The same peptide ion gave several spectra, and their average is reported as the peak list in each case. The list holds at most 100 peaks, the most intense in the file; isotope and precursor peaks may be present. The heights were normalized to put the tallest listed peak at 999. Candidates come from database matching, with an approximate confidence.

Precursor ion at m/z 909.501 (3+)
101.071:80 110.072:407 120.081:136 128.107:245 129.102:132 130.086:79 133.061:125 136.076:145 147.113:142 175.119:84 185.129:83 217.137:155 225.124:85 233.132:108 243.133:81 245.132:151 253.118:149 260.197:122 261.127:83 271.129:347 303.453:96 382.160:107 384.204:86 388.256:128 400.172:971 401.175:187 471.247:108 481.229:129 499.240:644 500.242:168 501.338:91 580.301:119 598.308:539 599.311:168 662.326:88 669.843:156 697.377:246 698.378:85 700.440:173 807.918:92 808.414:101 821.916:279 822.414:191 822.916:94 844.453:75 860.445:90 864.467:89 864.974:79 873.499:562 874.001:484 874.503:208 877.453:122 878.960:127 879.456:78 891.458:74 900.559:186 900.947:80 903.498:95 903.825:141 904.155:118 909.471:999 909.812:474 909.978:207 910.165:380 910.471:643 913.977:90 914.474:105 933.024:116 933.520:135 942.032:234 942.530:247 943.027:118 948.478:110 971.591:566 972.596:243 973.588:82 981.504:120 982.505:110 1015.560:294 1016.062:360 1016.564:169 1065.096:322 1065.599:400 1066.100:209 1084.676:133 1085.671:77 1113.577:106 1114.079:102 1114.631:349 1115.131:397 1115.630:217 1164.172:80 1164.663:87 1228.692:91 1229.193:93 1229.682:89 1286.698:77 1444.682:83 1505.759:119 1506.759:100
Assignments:
101.071 → imm Q
110.072 → imm H
120.081 → imm F
128.107 → a1
129.102 → y1-18
130.086 → y1-17
147.113 → y1
185.129 → internal IA
243.133 → a2
253.118 → b2-18
260.197 → y2
271.129 → b2
382.160 → b3-18
384.204 → internal VFH
388.256 → y3
400.172 → b3
401.175 → b3 iso1
471.247 → a4
481.229 → b4-18
499.240 → b4
500.242 → b4 iso1
501.338 → y4
580.301 → b5-18
598.308 → b5
599.311 → b5 iso1
662.326 → internal PLGEQH
697.377 → b6
698.378 → b6 iso1
700.440 → y6
821.916 → b14^2
822.414 → b14^2 iso1
822.916 → b14^2 iso2
844.453 → b7
873.499 → y16^2
874.001 → y16^2 iso1
874.503 → y16^2 iso2
900.559 → y8
903.498 → prec-18^3
903.825 → prec-18^3 iso1
904.155 → prec-18^3 iso2
913.977 → b16^2
914.474 → b16^2 iso1
933.024 → y17-18^2
933.520 → y17-18^2 iso1
942.032 → y17^2
942.530 → y17^2 iso1
943.027 → y17^2 iso2
948.478 → b17-18^2
971.591 → y9
972.596 → y9 iso1
973.588 → y9 iso2
981.504 → b8
982.505 → b8 iso1
1015.560 → y18^2
1016.062 → y18^2 iso1
1016.564 → y18^2 iso2
1065.096 → y19^2
1065.599 → y19^2 iso1
1066.100 → y19^2 iso2
1084.676 → y10
1085.671 → y10 iso1
1113.577 → b20^2
1114.079 → b20^2 iso1
1114.631 → y20^2
1115.131 → y20^2 iso1
1115.630 → y20^2 iso2
1164.172 → y21^2
1164.663 → y21^2 iso1
1228.692 → y22^2
1229.193 → y22^2 iso1
1229.682 → y22^2 iso2
1505.759 → b13
1506.759 → b13 iso1
Putative IDs:
1. (+42.01)-IDEVVVFHPLGEQHIASIAQIQLK (prob. 99%)
Modified residues: acetylation on the N-terminus
Molecular formula: C125H200N32O36
Theoretical neutral mass: 2725.4803 Da
Bond coverage: 16 of 23
Protein: Chaperone protein ClpB (clpB, P63284)
Taxon: Escherichia coli
Residues the ladder does not order: I1-D2, P9-Q13, S17-I18, A19-Q20

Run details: The specimen is from Escherichia coli. Acquired with HCD fragmentation.